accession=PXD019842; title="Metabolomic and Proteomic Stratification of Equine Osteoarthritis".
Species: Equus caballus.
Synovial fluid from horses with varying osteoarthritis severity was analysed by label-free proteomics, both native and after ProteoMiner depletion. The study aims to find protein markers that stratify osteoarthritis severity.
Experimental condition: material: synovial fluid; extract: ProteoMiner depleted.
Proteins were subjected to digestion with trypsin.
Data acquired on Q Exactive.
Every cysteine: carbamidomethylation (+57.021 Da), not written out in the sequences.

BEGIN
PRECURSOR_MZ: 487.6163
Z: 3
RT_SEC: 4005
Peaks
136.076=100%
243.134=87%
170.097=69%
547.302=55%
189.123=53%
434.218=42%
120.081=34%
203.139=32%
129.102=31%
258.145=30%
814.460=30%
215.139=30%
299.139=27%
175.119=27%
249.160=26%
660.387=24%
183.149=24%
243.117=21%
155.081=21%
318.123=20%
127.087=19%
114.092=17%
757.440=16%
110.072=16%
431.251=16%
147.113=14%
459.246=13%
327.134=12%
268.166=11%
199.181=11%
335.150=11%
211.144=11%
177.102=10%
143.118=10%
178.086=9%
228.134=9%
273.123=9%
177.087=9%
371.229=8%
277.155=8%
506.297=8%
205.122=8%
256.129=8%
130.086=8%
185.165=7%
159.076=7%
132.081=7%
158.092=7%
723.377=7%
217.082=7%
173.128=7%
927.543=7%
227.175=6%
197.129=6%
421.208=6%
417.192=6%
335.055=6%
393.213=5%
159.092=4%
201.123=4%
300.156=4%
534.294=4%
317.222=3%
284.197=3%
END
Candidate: LYSGLIGPLIVCR
Posterior probability: 99%
Modified residues: only the fixed ones
Elemental formula: C67H113N17O17S
Calculated mass: 1459.8221 Da
Precursor error: +3.4 ppm
Explained intensity: 39%
Backbone bonds with an ion: 10 of 12
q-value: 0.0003
From protein: Ceruloplasmin (CP, F6PQ46)
Protein positions: 887-899
Protein's organism: Equus caballus
Termini: one end was not made by the enzyme
Peak annotations: {"136.076": "immonium Y", "158.092": "y1-NH3", "175.119": "y1", "249.160": "a2", "258.145": "internal SGL", "268.166": "internal IGP", "277.155": "b2", "284.197": "internal GLI", "318.123": "y2-NH3", "335.150": "y2", "371.229": "internal SGLI", "393.213": "a4", "417.192": "y3-NH3", "421.208": "b4", "434.218": "y3", "506.297": "a5", "534.294": "b5", "547.302": "y4", "660.387": "y5", "757.440": "y6", "814.460": "y7", "927.543": "y8"}